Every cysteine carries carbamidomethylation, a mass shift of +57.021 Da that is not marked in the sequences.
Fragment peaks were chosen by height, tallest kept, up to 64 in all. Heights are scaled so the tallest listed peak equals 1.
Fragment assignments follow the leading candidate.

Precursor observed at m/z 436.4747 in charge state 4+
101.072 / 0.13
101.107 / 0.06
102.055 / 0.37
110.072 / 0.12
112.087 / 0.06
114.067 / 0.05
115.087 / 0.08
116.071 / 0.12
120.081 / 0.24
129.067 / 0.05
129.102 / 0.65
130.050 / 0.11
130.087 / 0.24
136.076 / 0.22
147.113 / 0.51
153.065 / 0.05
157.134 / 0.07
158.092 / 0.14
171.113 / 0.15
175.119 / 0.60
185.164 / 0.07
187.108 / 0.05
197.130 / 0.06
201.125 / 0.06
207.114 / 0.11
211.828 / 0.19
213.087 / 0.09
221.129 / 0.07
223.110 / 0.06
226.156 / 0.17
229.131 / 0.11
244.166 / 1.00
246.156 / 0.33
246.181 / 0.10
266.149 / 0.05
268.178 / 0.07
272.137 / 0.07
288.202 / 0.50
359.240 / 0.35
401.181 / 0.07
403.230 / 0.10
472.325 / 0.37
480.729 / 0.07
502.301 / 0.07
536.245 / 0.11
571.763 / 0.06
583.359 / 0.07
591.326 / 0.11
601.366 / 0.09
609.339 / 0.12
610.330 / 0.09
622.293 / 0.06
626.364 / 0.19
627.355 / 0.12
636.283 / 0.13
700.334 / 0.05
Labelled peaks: 175.119 y1, 246.156 y2, 359.240 y3, 472.325 y4, 601.366 y5, 272.137 b2, 401.181 b3, 536.245 b8++, 571.763 b9++, 636.283 b10++, 158.092 y1-NH3, 229.131 y2-NH3, 583.359 y5-H2O, 101.072 imm. Q, 102.055 imm. E, 112.087 imm. R-NH3
Top candidate: RDEEERQQAELLAR (prob. 99%)
Modifications: none
Elemental formula: C70H119N25O27
Mass error: -0.6 ppm
Matched intensity: 32%
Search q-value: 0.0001
Order not shown by the fragments: R1-D2, E4-Q8

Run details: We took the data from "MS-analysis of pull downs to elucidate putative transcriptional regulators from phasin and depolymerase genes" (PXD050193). Species sampled: Cupriavidus necator H16. Biotinylated promoter DNA on streptavidin magnetic beads pulled down proteins from French-press lysates. Eluates were separated by SDS-PAGE, then in-gel reduced, alkylated and trypsin-digested, and desalted on C18 StageTips. Analysis used a 50 cm C18 nanoLC column on a Q Exactive HF, DDA top10 HCD. Sample conditions: strain: Re2058/pCB113 (derived from H16); material: promoter pull-down eluate from crude protein extract; medium: mineral salts medium with canola oil and urea; treatment: promoter DNA pull-down. Digested with trypsin. Source instrument: Q Exactive HF. Fragment m/z values are singly charged equivalents where a charge could be assigned, and as recorded otherwise.